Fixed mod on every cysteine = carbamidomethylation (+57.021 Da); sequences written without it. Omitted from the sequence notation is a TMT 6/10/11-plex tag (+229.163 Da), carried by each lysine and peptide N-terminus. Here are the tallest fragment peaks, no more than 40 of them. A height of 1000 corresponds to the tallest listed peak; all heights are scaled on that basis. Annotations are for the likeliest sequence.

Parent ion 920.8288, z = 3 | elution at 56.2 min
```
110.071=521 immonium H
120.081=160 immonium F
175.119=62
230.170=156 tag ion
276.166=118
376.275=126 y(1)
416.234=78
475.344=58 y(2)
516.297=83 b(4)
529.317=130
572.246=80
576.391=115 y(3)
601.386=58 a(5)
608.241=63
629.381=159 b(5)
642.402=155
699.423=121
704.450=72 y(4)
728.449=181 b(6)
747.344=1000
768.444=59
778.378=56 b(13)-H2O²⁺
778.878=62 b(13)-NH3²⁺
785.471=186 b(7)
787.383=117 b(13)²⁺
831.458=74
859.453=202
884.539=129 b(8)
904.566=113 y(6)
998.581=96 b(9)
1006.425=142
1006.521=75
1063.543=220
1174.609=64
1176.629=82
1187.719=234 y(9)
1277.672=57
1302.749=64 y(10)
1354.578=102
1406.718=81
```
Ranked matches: {"AGASIVGVNCH[Oxidation]FDPSVSLQTVK": "70%"}

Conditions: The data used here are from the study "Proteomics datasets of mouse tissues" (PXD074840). Derived from Mus musculus. Tissue lysis in RIPA, acetone precipitation, trypsin digestion, TMT11plex labelling, ZIC-HILIC glycopeptide enrichment; Vanquish Neo nanoLC, Orbitrap Exploris 240, DDA stepped HCD. Sample conditions: strain: C57BL/6N; sex: male and female mixed in TMT set. Protease: trypsin. Note that the data were acquired on Orbitrap Exploris 240 with HCD fragmentation.